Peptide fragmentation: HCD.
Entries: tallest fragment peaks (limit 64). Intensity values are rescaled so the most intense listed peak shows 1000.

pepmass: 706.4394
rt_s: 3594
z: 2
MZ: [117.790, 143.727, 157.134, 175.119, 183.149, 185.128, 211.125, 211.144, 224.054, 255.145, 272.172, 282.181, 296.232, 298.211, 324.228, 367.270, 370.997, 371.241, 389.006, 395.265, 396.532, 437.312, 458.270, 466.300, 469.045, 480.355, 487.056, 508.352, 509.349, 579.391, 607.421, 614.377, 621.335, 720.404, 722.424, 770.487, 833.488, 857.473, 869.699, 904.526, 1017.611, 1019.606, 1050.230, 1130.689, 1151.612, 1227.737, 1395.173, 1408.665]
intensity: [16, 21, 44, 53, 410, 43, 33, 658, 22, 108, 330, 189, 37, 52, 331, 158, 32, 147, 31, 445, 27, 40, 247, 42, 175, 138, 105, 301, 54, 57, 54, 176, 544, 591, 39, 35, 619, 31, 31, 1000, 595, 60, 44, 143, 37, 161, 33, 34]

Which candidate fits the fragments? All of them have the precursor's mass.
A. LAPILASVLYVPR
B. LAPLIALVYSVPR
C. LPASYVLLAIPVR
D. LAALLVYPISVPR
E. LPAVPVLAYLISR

B fits best. Matched b and y ions by option: 14 for A, 17 for B, 5 for C, 7 for D and 5 for E.

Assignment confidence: 99%
Assigned peaks: {"a(2)": 157.134, "y(1)": 175.119, "PL-CO internal": 183.149, "b(2)": 185.128, "PL internal": 211.144, "y(2)-NH3": 255.145, "y(2)": 272.172, "b(3)": 282.181, "LIA internal": 298.211, "PLI internal": 324.228, "a(4)": 367.270, "y(3)": 371.241, "b(4)": 395.265, "y(4)": 458.270, "a(5)": 480.355, "b(5)": 508.352, "b(6)": 579.391, "PLIALV internal": 607.421, "y(11)²⁺": 614.377, "y(5)": 621.335, "y(6)": 720.404, "y(7)": 833.488, "y(8)": 904.526, "y(9)": 1017.611, "y(10)": 1130.689, "y(11)": 1227.737}